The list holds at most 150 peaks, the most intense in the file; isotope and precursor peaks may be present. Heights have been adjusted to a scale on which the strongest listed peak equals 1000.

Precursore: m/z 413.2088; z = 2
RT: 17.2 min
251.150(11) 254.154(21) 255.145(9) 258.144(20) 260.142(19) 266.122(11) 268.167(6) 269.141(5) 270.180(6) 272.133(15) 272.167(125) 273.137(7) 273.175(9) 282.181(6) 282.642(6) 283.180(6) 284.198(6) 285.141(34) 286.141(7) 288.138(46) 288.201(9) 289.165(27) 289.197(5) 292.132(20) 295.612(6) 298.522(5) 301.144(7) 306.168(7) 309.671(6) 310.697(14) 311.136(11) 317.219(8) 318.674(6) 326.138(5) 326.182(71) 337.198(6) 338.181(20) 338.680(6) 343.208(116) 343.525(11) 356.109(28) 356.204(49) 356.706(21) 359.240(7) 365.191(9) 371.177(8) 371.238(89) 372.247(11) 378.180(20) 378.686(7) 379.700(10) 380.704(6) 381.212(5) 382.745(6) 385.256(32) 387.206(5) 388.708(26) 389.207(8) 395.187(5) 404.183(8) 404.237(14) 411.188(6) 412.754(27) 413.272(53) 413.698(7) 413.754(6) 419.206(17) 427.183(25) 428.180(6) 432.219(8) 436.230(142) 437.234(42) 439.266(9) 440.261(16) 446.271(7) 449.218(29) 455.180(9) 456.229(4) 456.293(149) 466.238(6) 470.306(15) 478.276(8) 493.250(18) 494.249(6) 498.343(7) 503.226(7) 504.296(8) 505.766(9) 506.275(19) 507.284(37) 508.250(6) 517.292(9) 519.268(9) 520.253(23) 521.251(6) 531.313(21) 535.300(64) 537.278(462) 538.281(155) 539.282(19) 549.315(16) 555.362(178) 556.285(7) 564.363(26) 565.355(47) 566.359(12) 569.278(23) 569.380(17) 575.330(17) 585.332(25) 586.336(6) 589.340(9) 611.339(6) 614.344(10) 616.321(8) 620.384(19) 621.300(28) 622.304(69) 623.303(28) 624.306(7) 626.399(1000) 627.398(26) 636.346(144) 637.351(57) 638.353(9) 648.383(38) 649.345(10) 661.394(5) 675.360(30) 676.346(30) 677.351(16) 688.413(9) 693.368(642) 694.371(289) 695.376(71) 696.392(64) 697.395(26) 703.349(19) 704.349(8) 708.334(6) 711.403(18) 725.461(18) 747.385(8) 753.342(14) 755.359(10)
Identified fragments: int. GVT at 258.144 | a3 at 260.142 | y4++ at 269.141 | y2-NH3 at 272.133 | y2-NH3 iso1 at 273.137 | b3 at 288.138 | y2 at 289.165 | y5-H2O++ at 309.671 | y5++ at 318.674 | y6-H2O++ at 338.181 | y6-H2O++ iso1 at 338.680 | b4-H2O at 371.177 | y3-NH3 at 419.206 | y3 at 436.230 | y3 iso1 at 437.234 | y4-H2O at 519.268 | y4-NH3 at 520.253 | y4 at 537.278 | y4 iso1 at 538.281 | y4 iso2 at 539.282 | y5 at 636.346 | y5 iso1 at 637.351 | y5 iso2 at 638.353 | y6-H2O at 675.360 | y6-NH3 at 676.346 | y6-NH3 iso1 at 677.351 | y6 at 693.368 | y6 iso1 at 694.371 | y6 iso2 at 695.376
Sequence: MGVTFNR with an M+1 precursor (0.90)
Modifications: none
Calculated mass: 823.4011 Da
Residues the ladder does not order: N6-R7
Probable second peptide in the scan: TVAVIPAR/2 at m/z 413.76, with y3 at 343.208 | y4 at 456.293 | y5 at 555.362 | y6 at 626.399

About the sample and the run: The sample was obtained from Myxococcus xanthus DK 1622. Sample details: strain: DK1622 background; material: cells. Proteolytic enzyme: trypsin. Spectra were recorded on Orbitrap Exploris 480 using HCD fragmentation.